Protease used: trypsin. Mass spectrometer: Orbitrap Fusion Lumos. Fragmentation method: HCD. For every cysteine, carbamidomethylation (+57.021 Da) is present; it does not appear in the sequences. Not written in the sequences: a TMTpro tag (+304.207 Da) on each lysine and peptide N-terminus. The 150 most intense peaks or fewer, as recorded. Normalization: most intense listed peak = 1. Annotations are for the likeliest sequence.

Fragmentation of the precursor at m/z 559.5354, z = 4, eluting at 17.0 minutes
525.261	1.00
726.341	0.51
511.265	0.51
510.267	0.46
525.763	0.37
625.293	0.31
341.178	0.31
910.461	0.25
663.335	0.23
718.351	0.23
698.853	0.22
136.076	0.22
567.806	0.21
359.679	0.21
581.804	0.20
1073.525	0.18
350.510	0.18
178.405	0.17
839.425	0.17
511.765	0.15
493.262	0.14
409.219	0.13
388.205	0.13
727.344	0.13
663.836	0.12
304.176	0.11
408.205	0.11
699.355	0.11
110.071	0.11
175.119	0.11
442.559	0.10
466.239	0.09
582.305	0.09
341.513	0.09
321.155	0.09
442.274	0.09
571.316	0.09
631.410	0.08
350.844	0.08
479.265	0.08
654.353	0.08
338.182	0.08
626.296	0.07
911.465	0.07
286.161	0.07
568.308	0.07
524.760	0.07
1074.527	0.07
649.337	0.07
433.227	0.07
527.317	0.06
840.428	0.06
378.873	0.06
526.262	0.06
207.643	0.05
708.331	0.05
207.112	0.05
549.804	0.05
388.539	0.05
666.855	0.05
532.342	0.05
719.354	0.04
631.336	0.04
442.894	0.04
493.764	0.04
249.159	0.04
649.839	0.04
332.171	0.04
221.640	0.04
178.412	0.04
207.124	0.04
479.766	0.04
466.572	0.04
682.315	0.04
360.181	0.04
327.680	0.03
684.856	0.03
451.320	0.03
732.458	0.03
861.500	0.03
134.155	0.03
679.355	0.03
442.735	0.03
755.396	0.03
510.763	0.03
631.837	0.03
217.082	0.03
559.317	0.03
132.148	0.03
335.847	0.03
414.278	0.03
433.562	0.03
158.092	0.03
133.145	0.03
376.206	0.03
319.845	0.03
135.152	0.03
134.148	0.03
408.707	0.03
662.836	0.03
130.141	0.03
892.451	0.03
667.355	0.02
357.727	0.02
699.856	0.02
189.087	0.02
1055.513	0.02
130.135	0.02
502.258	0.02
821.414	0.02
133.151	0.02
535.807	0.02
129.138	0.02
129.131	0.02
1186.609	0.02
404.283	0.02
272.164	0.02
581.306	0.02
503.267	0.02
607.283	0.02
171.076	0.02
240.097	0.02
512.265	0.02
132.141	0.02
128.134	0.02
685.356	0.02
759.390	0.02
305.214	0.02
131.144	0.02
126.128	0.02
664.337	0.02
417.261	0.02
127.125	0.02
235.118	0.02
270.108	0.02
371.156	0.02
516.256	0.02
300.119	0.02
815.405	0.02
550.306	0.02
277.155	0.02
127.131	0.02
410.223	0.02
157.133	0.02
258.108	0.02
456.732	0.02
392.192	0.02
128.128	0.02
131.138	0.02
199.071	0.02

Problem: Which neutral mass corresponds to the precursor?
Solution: M = (m/z − 1.00728) × 4 = 2234.112 Da.

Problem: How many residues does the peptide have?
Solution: It contains 16 residues.

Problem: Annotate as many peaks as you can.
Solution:
175.12,y1 +R
338.18,y2 +Y
409.22,y3 +A
510.27,y4 +T
625.29,y5 +D
726.34,y6 +T
839.43,y7 +I
910.46,y8 +A
1073.53,y9 +Y
1186.61,y10 +I
759.39,y13 2+ +PPH
442.27,b1 +H
221.64,b1 2+
571.32,b2 +E
286.16,b2 2+
718.35,b3 +M[+15.9949]
359.68,b3 2+
815.41,b4 +P
408.21,b4 2+
456.73,b5 2+ +P
525.26,b6 2+ +H
350.51,b6 3+
581.80,b7 2+ +I
388.21,b7 3+
663.34,b8 2+ +Y
442.56,b8 3+
698.85,b9 2+ +A
466.24,b9 3+
755.40,b10 2+ +I
158.09,y1-NH3
321.16,y2-NH3
392.19,y3-NH3
607.28,y5-H2O
708.33,y6-H2O
821.41,y7-H2O
892.45,y8-H2O
1055.51,y9-H2O
277.16,b2-H2O 2+
654.35,b3-CH4SO
516.26,b6-H2O 2+
414.28,a1
189.09,internal TD-CO
199.07,internal TD-H2O
207.12,internal PH-CO
217.08,internal TD
235.12,internal PH
332.17,internal PPH
511.27,internal PHIY
582.31,internal PHIYA
679.36,internal PPHIYA
110.07,H immonium
136.08,Y immonium
305.21,whole tag
126.13,reporter
127.13,reporter
127.13,reporter
128.13,reporter
128.13,reporter
129.13,reporter
129.14,reporter
130.14,reporter
130.14,reporter
131.14,reporter
131.14,reporter
132.14,reporter
132.15,reporter
133.15,reporter
133.15,reporter
134.15,reporter
134.16,reporter
135.15,reporter
350.84,b6 3+ M+1
360.18,b3 2+ M+1
388.54,b7 3+ M+1
408.71,b4 2+ M+1
410.22,y3 M+1
442.89,b8 3+ M+1
466.57,b9 3+ M+1
512.27,internal PHIY M+1
525.76,b6 2+ M+1
526.26,b6 2+ M+2
626.30,y5 M+1
663.84,b8 2+ M+1
664.34,b8 2+ M+2
699.36,b9 2+ M+1
699.86,b9 2+ M+2
719.35,b3 M+1
727.34,y6 M+1
840.43,y7 M+1
911.47,y8 M+1
1074.53,y9 M+1

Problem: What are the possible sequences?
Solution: {"HEM[+15.9949]PPHIYAITDTAYR": "firm, 99%"}

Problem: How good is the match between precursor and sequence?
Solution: We calculate m/z 559.5351, so the error is +0.5 ppm.

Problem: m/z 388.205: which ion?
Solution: It is b7 3+ at m/z 388.205: the first 7 residues (HEMPPHI), charge 3+.

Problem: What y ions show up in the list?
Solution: y1, y2, y3, y4, y5, y6, y7, y8, y9, y10 and y13.

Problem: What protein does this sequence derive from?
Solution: Myosin-9 (MYH9, P35579), residues 144 to 159.